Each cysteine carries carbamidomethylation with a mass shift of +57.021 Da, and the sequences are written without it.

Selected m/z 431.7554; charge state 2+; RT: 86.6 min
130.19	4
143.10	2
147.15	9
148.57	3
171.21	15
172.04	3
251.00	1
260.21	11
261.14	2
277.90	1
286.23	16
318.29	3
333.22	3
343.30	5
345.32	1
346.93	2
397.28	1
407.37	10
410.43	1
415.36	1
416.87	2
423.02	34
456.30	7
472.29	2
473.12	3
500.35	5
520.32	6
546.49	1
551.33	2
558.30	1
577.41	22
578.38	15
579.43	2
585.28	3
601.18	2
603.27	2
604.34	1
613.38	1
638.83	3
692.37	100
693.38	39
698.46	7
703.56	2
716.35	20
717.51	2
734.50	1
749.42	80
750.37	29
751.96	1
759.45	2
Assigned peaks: y1 +K = 147.15 | y2 +I = 260.21 | y3 +F = 407.37 | y4 +L = 520.32 | y5 +G = 577.41 | y6 +D = 692.37 | y6++ = 346.93 | y7 +G = 749.42 | b2 +LG = 171.21 | b3 +D = 286.23 | b4 +G = 343.30 | b5 +L = 456.30 | b6 +F = 603.27 | b7 +I = 716.35 | y1-NH3 = 130.19 | b6-H2O = 585.28 | b7-H2O = 698.46 | precursor-H2O++ = 423.02 | y6 M+1 = 693.38 | b7 M+1 = 717.51 | y7 M+1 = 750.37
Likeliest peptide: LGDGLFIK 99%
Mods: none
Formula: C41H67N9O11
Monoisotopic mass: 861.4960 Da
Error: +0.3 ppm
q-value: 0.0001
Residues the ladder does not order: none

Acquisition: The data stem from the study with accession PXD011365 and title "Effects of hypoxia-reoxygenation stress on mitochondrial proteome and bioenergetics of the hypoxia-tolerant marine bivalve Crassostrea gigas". Sample source (organism): Magallana gigas. Experimental condition: material: gill mitochondria; extract: phosphoprotein-enriched mitochondrial proteins. Protein digestion was performed with trypsin. Fragmented by CID. MS2 resolution: low (0.5 m/z tolerance).